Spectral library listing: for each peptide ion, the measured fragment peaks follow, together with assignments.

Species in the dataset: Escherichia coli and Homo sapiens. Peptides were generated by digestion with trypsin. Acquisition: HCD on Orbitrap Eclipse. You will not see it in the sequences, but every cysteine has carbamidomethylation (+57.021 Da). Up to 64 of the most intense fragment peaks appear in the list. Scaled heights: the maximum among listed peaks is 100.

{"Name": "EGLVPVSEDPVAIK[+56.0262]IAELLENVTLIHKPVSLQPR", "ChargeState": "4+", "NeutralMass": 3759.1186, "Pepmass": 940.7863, "masses": [129.102, 140.107, 169.133, 181.547, 185.128, 187.071, 197.128, 254.150, 282.145, 298.213, 300.155, 314.171, 353.218, 369.249, 371.229, 399.224, 408.224, 528.231, 547.303, 549.295, 652.345, 656.362, 724.351, 746.411, 795.388, 796.468, 801.474, 812.376, 865.999, 870.493, 908.471, 922.542, 924.415, 924.563, 979.082, 1011.475, 1043.603, 1044.106, 1061.620, 1079.123, 1079.625, 1092.595, 1098.504, 1116.606, 1121.309, 1121.642, 1135.665, 1174.701, 1193.603, 1197.576, 1227.724, 1228.227, 1284.262, 1284.769, 1306.685, 1319.781, 1320.291, 1323.716, 1354.671, 1388.834, 1417.846, 1475.864, 1583.899, 1782.991], "heights": [11.92, 51.27, 23.62, 72.51, 9.89, 33.20, 15.09, 16.39, 16.83, 17.24, 97.66, 10.30, 16.97, 16.66, 34.86, 30.13, 12.10, 58.35, 10.72, 10.10, 27.25, 13.43, 14.12, 11.96, 23.75, 68.07, 13.42, 18.90, 30.08, 15.06, 14.64, 42.33, 10.98, 26.27, 20.83, 12.94, 29.10, 45.14, 38.67, 56.64, 97.22, 19.67, 34.99, 10.28, 33.40, 100.00, 42.70, 16.43, 13.20, 31.79, 24.96, 47.75, 14.11, 29.44, 22.16, 15.26, 29.52, 19.34, 12.67, 15.27, 26.86, 15.73, 15.99, 16.74], "annotation": ["", "", "int(VP-CO)", "", "int(AI)", "b2", "int(VP)", "", "b3-H2O", "int(IK[+56.0262])", "b3", "int(IAE)", "", "int(AIK[+56.0262])", "a4", "b4", "", "int(PVSED)", "", "", "", "", "", "", "", "y7", "y14++", "", "y15++", "", "", "y16++", "", "y8", "y17++", "", "y18++", "y18++ isotope", "y9", "y19++", "y19++ isotope", "", "", "", "y30+++", "y30+++ isotope", "y20++", "y10", "b12", "", "y21++", "y21++ isotope", "y22++", "y22++ isotope", "b13", "y23++", "y23++ isotope", "", "", "y12", "y25++", "", "", ""]}
How sure: highly likely